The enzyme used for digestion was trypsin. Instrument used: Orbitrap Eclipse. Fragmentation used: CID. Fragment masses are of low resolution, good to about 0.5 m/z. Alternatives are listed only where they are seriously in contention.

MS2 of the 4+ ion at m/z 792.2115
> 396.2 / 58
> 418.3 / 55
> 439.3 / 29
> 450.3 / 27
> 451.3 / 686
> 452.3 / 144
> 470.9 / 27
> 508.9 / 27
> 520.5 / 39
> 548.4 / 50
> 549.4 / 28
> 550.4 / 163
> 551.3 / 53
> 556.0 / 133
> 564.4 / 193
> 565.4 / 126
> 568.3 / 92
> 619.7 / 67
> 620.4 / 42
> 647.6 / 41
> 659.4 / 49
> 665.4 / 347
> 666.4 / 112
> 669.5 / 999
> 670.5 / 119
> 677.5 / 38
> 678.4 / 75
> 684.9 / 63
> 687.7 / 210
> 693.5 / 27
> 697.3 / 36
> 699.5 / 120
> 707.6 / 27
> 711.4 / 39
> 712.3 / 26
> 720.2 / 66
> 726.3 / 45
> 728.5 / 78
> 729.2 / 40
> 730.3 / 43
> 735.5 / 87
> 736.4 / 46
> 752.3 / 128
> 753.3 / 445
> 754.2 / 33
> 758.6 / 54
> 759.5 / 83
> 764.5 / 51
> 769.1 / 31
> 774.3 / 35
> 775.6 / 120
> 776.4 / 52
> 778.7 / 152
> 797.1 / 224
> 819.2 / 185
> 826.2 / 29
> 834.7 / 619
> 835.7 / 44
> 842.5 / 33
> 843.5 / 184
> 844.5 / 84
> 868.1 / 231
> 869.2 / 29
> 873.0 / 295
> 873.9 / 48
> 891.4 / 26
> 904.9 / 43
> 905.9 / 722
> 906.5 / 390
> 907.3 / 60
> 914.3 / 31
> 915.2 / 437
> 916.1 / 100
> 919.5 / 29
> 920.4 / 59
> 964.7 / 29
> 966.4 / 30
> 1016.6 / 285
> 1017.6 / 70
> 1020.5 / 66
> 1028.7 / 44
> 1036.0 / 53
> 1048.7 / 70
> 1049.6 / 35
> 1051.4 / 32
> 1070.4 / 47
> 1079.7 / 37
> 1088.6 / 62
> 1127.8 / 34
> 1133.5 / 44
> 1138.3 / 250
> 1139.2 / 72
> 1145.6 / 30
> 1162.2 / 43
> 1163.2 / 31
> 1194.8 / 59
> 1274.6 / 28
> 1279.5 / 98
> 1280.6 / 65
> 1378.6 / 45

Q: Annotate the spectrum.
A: 669.5 (b11++); 451.3 (y1); 915.2 (y14++); 665.4 (y3); 1138.3 (b20++); 843.5 (b6); 550.4 (y2); 778.7 (y4); 452.3 (y1 isotope); 556.0 (b9++); 666.4 (y3 isotope); 844.5 (b6 isotope); 759.5 (b13-H2O++); 1088.6 (b19++); 551.3 (y2 isotope); 659.4 (b4); 1028.7 (y16++); 730.3 (b5); 1162.2 (y19++); 964.7 (y15++); 891.4 (y5)

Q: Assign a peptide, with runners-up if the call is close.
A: [TMTpro]-APSVALPVAQVPTDPGHFSVLLDVK[TMTpro], probability 99%

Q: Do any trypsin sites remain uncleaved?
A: None were missed.

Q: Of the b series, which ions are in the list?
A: b4, b5, b6, b9, b11, b19 and b20.

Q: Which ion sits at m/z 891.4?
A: The annotation at m/z 891.4 is y5, which stands for the last 5 residues (LLDVK), charge 1+.

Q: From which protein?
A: Heat shock protein beta-6 (HSPB6, O14558), residues 57 to 81.